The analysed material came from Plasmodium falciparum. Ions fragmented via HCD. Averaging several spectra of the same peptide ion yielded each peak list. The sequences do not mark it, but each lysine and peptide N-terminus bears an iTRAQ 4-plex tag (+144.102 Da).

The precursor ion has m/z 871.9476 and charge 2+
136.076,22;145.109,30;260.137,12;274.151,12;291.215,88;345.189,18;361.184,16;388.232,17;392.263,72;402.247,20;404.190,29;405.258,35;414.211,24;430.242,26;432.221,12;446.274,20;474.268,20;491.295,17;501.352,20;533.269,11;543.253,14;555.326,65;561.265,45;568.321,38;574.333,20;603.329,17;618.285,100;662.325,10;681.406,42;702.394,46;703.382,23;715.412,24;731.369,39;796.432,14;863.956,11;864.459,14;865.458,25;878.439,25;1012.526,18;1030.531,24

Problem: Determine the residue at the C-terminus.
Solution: Lysine, i.e. K.

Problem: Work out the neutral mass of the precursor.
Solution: 1741.881 Da, found by subtracting 1.00728 from the m/z and multiplying the difference by 2.

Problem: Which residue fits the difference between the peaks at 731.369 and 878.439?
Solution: Gap of 147.070 observed, consistent with residue mass 147.068 for phenylalanine (F).

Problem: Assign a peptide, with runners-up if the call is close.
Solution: EASEGIFYFYTK, secure

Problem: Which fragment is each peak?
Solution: 136.076 is imm Y, 145.109 is cleaved tag, 274.151 is b1, 291.215 is y1, 345.189 is b2, 392.263 is y2, 414.211 is b3-H2O, 432.221 is b3, 533.269 is a4, 543.253 is b4-H2O, 555.326 is y3, 561.265 is b4, 618.285 is b5, 702.394 is y4, 703.382 is a6, 731.369 is b6, 865.458 is y5, 878.439 is b7, 1012.526 is y6

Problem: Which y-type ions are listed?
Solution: y1, y2, y3, y4, y5 and y6.